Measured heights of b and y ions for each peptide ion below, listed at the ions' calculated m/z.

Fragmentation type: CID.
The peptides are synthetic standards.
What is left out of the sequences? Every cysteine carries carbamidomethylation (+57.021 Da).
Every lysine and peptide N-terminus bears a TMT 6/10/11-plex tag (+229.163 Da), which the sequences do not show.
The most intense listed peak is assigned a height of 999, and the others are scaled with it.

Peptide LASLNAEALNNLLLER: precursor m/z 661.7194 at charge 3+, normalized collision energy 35
304.162 326 y2+
343.254 43 b1+
414.291 65 b2+
417.246 999 y3+
436.253 22 y7++
492.795 109 y8++
501.323 130 b3+
528.314 109 y9++
530.330 543 y4+
592.835 87 y10++
614.407 196 b4+
628.354 87 y11++
643.414 652 y5+
685.375 22 y12++
728.450 326 b5+
757.457 239 y6+
785.433 304 y14++
799.488 174 b6+
871.500 500 y7+
928.530 174 b7+
984.584 217 y8+
999.567 261 b8+
1055.621 109 y9+
1112.651 65 b9+
1226.694 22 b10+

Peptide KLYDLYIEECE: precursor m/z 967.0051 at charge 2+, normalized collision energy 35
308.091 60 y2+
437.134 20 y3+
546.347 310 b5++
566.176 20 y4+
587.428 100 b1+
627.879 589 b6++
679.260 50 y5+
684.421 360 b7++
700.512 60 b2+
748.942 569 b8++
813.463 999 b9++
842.324 30 y6+
863.576 110 b3+
893.479 549 b10++
955.408 10 y7+
978.602 490 b4+
1091.687 220 b5+
1254.750 350 b6+
1367.834 310 b7+
1496.876 160 b8+
1625.919 130 b9+

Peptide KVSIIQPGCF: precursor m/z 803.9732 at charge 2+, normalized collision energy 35
326.117 80 y2+
383.138 20 y3+
480.191 460 y4+
500.352 70 b5++
564.381 350 b6++
587.428 40 b1+
608.250 40 y5+
612.908 20 b7++
641.418 40 b8++
686.497 50 b2+
721.334 250 y6+
773.529 30 b3+
886.613 130 b4+
999.697 310 b5+
1127.755 999 b6+
1281.829 20 b8+

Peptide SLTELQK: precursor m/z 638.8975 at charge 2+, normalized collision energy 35
317.202 320 b1+
376.276 549 y1+
430.286 300 b2+
504.334 410 y2+
531.334 280 b3+
617.418 999 y3+
660.377 699 b4+
746.461 330 y4+
773.461 440 b5+
847.509 689 y5+
901.519 410 b6+
960.593 340 y6+

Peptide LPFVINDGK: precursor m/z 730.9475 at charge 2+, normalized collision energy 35
343.254 450 b1+
376.276 20 y1+
433.297 619 y2+
548.324 60 y3+
559.824 100 y8++
587.375 60 b3+
662.367 170 y4+
686.444 160 b4+
775.451 180 y5+
799.528 80 b5+
874.520 70 y6+
913.571 30 b6+
1021.588 30 y7+
1028.598 400 b7+
1118.641 999 y8+

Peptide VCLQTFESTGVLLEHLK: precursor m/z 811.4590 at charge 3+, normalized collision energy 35
313.713 190 y3++
329.239 143 b1+
376.276 999 y1+
378.234 143 y4++
434.776 95 y5++
489.360 904 y2+
491.318 190 y6++
540.853 48 y7++
569.363 190 y8++
602.353 190 b3+
619.887 95 y9++
626.419 999 y3+
663.403 238 y10++
727.924 190 y11++
730.412 428 b4+
755.461 809 y4+
801.459 95 y12++
831.460 238 b5+
868.545 666 y5+
916.012 143 y14++
972.509 809 b15++
978.528 285 b6+
981.629 381 y6+
1029.051 809 b16++
1052.569 381 y16++
1080.698 95 y7+
1107.571 428 b7+
1137.719 571 y8+
1194.603 95 b8+
1295.650 48 b9+
1325.799 48 y10+
1352.672 143 b10+
1451.740 190 b11+
1564.824 143 b12+
1677.908 95 b13+
1806.951 190 b14+

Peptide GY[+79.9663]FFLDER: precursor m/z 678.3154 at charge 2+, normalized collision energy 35
287.192 50 b1+
304.162 549 y2+
419.188 50 y3+
530.221 20 b2+
532.273 20 y4+
824.358 80 b4+
826.409 20 y6+
937.442 140 b5+
1052.469 999 b6+
1181.512 80 b7+

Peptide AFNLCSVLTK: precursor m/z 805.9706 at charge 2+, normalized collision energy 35
301.207 400 b1+
376.276 859 y1+
448.276 370 b2+
477.323 669 y2+
525.315 20 y7++
562.319 899 b3+
590.407 979 y3+
655.871 40 y9++
675.403 719 b4+
689.476 370 y4+
776.508 869 y5+
835.433 470 b5+
922.465 440 b6+
936.539 999 y6+
1021.534 619 b7+
1049.623 410 y7+
1134.618 619 b8+
1163.666 549 y8+
1235.666 440 b9+
1310.734 470 y9+

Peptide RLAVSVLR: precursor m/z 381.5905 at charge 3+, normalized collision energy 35
175.119 485 y1+
193.639 228 b1++
237.655 14 y4++
250.181 71 b2++
285.700 114 b3++
287.190 14 y5++
288.203 228 y2+
335.234 86 b4++
386.271 43 b1+
387.271 143 y3+
428.284 970 b6++
474.303 999 y4+
484.826 785 b7++
570.393 29 b3+
573.372 243 y5+
644.409 100 y6+
669.461 14 b4+
756.493 71 b5+
757.493 100 y7+
855.561 171 b6+

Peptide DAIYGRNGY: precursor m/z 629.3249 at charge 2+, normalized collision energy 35
182.081 10 y1+
239.103 30 y2+
345.197 759 b1+
353.146 30 y3+
416.234 440 b2+
453.256 589 b6++
457.230 20 y8++
509.247 40 y4+
510.277 380 b7++
529.318 839 b3+
538.788 260 b8++
566.268 180 y5+
692.382 529 b4+
729.331 430 y6+
749.403 250 b5+
842.416 260 y7+
905.504 40 b6+
913.453 999 y8+

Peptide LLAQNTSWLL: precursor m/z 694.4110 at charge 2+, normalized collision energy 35
245.186 250 y2+
431.265 83 y3+
456.338 83 b2+
527.375 83 b3+
619.345 83 y5+
655.434 83 b4+
769.477 83 b5+
870.525 333 b6+
957.557 416 b7+
1143.636 999 b8+

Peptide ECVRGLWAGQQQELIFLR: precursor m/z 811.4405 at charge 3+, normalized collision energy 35
288.203 30 y2+
331.223 30 y5++
359.213 60 b1+
387.710 70 b4++
416.221 30 b5++
435.271 200 y3+
459.774 10 y7++
472.763 40 b6++
519.243 50 b2+
523.803 60 y8++
548.355 210 y4+
565.803 150 b7++
587.833 30 y9++
601.321 230 b8++
616.343 30 y10++
618.312 80 b3+
629.832 130 b9++
651.862 20 y11++
661.440 390 y5+
693.861 220 b10++
744.902 80 y12++
757.890 430 b11++
774.413 80 b4+
790.482 529 y6+
801.444 60 y13++
821.920 160 b12++
829.954 20 y14++
831.434 30 b5+
886.441 579 b13++
908.005 20 y15++
918.541 240 y7+
942.983 999 b14++
944.518 180 b6+
957.539 90 y16++
999.525 370 b15++
1037.554 310 y17++
1046.599 220 y8+
1073.059 589 b16++
1129.601 370 b17++
1130.598 280 b7+
1174.658 50 y9+
1201.635 50 b8+
1231.679 210 y10+
1258.656 50 b9+
1302.716 150 y11+
1386.715 40 b10+
1488.796 40 y12+
1514.774 30 b11+
1601.880 20 y13+
1642.832 10 b12+
1658.901 60 y14+

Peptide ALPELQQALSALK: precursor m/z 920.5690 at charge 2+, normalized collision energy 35
301.207 190 b1+
376.276 170 y1+
414.291 470 b2+
489.360 150 y2+
511.344 10 b3+
560.397 130 y3+
640.387 190 b4+
647.429 260 y4+
713.927 60 y11++
753.471 160 b5+
760.513 180 y5+
770.469 100 y12++
831.550 200 y6+
881.529 150 b6+
959.609 160 y7+
1009.588 130 b7+
1080.625 140 b8+
1087.667 170 y8+
1193.709 190 b9+
1200.751 160 y9+
1280.741 90 b10+
1329.794 30 y10+
1351.778 60 b11+
1426.847 999 y11+
1464.862 160 b12+
1539.931 120 y12+